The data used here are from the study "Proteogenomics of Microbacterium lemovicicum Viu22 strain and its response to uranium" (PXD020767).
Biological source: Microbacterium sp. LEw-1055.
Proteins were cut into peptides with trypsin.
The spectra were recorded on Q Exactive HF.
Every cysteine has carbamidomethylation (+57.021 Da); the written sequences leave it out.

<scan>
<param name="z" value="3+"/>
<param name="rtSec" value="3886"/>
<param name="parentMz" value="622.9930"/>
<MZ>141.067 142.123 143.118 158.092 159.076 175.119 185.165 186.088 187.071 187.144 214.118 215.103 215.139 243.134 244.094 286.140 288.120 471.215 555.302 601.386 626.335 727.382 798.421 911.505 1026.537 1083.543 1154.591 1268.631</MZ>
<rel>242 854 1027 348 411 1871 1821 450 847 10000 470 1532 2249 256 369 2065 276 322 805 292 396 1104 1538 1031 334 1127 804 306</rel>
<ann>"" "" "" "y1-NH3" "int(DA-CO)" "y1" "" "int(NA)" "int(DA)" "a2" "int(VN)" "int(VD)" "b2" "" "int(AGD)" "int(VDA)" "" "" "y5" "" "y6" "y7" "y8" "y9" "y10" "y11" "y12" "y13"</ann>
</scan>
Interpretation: TIVDAVNAGDLATATAAHR - 99%
PTMs: none
Calculated mass: 1865.9595 Da
Precursor error: -1.3 ppm
Share of listed intensity explained: 85%
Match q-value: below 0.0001